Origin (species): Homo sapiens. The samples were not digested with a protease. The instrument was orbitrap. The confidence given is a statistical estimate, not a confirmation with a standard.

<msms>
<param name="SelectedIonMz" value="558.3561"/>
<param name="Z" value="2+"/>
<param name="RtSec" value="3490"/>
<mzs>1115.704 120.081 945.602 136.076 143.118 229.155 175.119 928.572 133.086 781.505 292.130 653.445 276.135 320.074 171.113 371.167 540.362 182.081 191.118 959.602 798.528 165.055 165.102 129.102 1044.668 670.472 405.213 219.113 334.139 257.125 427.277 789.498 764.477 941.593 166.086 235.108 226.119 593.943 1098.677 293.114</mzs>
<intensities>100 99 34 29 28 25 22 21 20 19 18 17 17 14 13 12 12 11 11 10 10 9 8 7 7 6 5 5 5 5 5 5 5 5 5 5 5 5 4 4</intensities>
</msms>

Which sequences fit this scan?
AVFQIILRR (confidence 99%)

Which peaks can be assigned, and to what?
120.08 [F immonium]; 143.12 [a2]; 171.11 [b2]; 175.12 [y1]; 276.14 [FQ internal]; 427.28 [y3-NH3]; 540.36 [y4-NH3]; 653.45 [y5-NH3]; 670.47 [y5]; 781.51 [y6-NH3]; 798.53 [y6]; 928.57 [y7-NH3]; 941.59 [b8]; 945.60 [y7]; 1044.67 [y8]; 1115.70 [prec]

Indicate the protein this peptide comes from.
Kinesin-like protein KIF2A (KIF2A, O00139), residues 437 to 445.